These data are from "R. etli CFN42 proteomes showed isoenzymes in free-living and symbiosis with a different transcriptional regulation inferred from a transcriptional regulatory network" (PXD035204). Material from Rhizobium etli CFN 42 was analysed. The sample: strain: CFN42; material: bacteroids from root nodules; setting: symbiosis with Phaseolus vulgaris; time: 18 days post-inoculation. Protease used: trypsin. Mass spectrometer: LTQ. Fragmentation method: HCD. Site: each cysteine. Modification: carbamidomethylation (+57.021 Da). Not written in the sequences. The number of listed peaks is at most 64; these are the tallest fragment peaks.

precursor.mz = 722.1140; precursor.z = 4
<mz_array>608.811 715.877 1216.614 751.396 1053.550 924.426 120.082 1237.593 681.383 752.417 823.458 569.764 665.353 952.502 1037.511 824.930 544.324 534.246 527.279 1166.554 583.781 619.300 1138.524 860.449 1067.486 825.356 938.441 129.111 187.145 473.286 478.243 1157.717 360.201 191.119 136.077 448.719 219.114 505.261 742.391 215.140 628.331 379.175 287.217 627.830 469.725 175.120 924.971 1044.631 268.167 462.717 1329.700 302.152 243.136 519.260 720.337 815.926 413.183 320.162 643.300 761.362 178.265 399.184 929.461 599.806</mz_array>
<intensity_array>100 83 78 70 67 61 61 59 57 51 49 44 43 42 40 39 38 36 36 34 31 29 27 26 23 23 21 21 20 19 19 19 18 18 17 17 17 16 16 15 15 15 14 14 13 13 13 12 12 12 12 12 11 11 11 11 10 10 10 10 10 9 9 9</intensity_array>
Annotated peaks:
608.811: y11^2+
715.877: y13^2+
1216.614: y11
751.396: y14^2+
1053.550: y10
924.426: b9
120.082: F immonium
1237.593: b12
681.383: y6
752.417: y7
823.458: y8
665.353: y12^2+
952.502: y9
1037.511: b10
824.930: y15^2+
544.324: y5
527.279: y10^2+
1166.554: b11
583.781: b11^2+
619.300: b12^2+
860.449: y16^2+
187.145: int TI-28
473.286: y4
478.243: b5
360.201: y3
191.119: int AF-28
136.077: Y immonium
219.114: int AF
742.391: y14-18^2+
215.140: int TI
379.175: int PSGH
175.120: y1
924.971: y17^2+
462.717: b9^2+
1329.700: y12
302.152: int FAT-18
243.136: int LE
519.260: b10^2+
815.926: y15-18^2+
320.162: int FAT
761.362: b8
929.461: y26^3+
599.806: y11-18^2+
ID: VPSGHPEGYLEAFATIYTEAAHAINAR [confident]
Monoisotopic mass: 2884.4144 Da
Protein match: Probable oxidoreductase protein (RHE_CH03642, Q2K439)
Position in protein: 328-354
Species: Rhizobium etli
Precursor neutral mass: 2884.427 Da
Stretches of unproven order: P2-H5, P6-G8, N25-A26